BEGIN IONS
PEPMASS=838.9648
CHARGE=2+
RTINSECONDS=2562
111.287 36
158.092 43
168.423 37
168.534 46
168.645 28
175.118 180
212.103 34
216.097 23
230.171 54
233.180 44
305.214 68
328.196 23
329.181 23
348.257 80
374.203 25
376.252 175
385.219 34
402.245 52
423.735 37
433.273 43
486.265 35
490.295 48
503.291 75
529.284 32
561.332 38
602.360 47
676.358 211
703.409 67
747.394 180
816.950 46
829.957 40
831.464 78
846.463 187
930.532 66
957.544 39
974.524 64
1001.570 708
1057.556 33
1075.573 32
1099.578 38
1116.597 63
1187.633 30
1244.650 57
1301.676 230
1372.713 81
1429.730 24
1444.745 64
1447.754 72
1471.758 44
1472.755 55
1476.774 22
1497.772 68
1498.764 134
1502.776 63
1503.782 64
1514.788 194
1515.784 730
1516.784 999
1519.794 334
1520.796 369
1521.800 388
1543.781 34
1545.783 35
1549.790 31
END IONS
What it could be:
- (+304.21)-AGGADAVQTVTGGLR (confidence 0.99)
Modifications: a TMTpro tag on the N-terminus; Theoretical neutral mass: 1675.9178 Da; Mass error: -1.6 ppm; Matched intensity: 43%; Neutral mass: 1675.915 Da
Interpreted peaks: y1-NH3 at 158.092, y1 at 175.118, int TGG at 216.097, tag ion at 305.214, y3-NH3 at 328.196, int VQT at 329.181, a1 at 348.257, b1 at 376.252, y4-NH3 at 385.219, y4 at 402.245, b2 at 433.273, y5-NH3 at 486.265, b3 at 490.295, y5 at 503.291, b4 at 561.332, y6 at 602.360, b5 at 676.358, y7 at 703.409, b6 at 747.394, precursor-H2O^2+ at 829.957, y8 at 831.464, b7 at 846.463, y9 at 930.532, b8 at 974.524, y10 at 1001.570, b9-H2O at 1057.556, b9 at 1075.573, y11-NH3 at 1099.578, y11 at 1116.597, y12 at 1187.633, y13 at 1244.650, y14 at 1301.676, b13-NH3 at 1372.713

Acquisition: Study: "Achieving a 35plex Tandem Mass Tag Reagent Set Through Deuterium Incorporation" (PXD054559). Taxon: Homo sapiens. Sample details: material: cells. Protease for the digest: trypsin. Fragment ions were generated by HCD.